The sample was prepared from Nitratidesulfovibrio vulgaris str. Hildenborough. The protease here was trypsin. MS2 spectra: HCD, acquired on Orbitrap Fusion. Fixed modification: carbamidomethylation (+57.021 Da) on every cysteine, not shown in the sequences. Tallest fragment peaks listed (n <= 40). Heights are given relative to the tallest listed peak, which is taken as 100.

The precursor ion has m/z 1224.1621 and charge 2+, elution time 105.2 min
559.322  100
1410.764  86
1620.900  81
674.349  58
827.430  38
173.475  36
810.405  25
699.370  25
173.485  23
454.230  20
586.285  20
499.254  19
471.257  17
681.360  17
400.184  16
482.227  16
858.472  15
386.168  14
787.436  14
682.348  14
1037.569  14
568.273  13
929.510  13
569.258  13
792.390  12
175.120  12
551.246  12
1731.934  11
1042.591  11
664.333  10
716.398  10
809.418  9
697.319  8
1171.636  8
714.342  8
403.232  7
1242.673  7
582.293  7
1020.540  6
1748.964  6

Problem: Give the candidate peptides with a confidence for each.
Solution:
1) LGDNVSLQPIPAAELAAIN[Deamidated]GVLDR (confidence 0.99)

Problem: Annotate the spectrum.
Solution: y1 = 175.120, int GDNV = 386.168, b4 = 400.184, y3 = 403.232, a5 = 471.257, b5-NH3 = 482.227, b5 = 499.254, y5 = 559.322, b6-H2O = 568.273, b6-NH3 = 569.258, b6 = 586.285, y6 = 674.349, b7-H2O = 681.360, b7-NH3 = 682.348, b7 = 699.370, y7 = 787.436, b8-H2O = 809.418, b8-NH3 = 810.405, b8 = 827.430, y8 = 858.472, y9 = 929.510, b10-NH3 = 1020.540, b10 = 1037.569, y10 = 1042.591, y11 = 1171.636, y12 = 1242.673, y14 = 1410.764, y16 = 1620.900, y17-NH3 = 1731.934, y17 = 1748.964

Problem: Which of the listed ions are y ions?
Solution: y1, y3, y5, y6, y7, y8, y9, y10, y11, y12, y14, y16 and y17.

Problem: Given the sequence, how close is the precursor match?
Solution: Expected m/z 1224.1607; deviation +1.2 ppm.

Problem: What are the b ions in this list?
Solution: b4, b5, b6, b7, b8 and b10.

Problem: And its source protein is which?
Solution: Uncharacterized protein (DVU_0851, Q72DS8), residues 83 to 106.